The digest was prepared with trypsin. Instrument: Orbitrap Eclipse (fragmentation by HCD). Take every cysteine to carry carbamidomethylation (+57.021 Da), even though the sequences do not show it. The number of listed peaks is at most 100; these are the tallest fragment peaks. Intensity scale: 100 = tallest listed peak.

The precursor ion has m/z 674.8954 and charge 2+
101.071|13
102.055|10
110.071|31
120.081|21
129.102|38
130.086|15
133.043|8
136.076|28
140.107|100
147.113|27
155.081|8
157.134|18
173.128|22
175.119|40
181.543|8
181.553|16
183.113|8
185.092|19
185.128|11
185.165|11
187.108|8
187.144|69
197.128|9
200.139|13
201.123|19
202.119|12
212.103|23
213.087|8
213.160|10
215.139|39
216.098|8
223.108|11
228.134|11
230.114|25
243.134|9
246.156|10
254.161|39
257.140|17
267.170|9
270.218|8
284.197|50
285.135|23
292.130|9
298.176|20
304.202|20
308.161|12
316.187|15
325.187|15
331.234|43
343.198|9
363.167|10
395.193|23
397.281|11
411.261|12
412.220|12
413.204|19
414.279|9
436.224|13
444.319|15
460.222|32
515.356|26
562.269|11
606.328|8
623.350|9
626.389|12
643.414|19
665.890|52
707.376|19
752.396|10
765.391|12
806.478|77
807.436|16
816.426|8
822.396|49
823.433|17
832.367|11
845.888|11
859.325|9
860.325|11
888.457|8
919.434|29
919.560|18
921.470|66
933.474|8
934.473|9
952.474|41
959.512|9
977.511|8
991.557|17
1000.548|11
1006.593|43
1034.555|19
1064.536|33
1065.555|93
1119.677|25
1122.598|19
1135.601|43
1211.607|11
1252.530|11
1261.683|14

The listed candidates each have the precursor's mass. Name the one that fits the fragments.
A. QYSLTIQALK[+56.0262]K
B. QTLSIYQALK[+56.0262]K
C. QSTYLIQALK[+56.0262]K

B, QTLSIYQALK[+56.0262]K. b and y ions that find a matching peak: 6 for A, 11 for B and 6 for C.

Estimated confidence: 90%
Peaks accounted for:
* 101.07 = a1
* 129.10 = y1-H2O
* 130.09 = y1-NH3
* 136.08 = imm Y
* 147.11 = y1
* 202.12 = a2
* 212.10 = b2-H2O
* 213.09 = b2-NH3
* 230.11 = b2
* 325.19 = b3-H2O
* 331.23 = y2
* 343.20 = b3
* 363.17 = YQA internal
* 412.22 = b4-H2O
* 413.20 = b4-NH3
* 444.32 = y3
* 515.36 = y4
* 626.39 = y5-NH3
* 643.41 = y5
* 665.89 = prec-H2O++
* 806.48 = y6
* 816.43 = b7-H2O
* 919.56 = y7
* 1000.55 = b9-H2O
* 1006.59 = y8
* 1119.68 = y9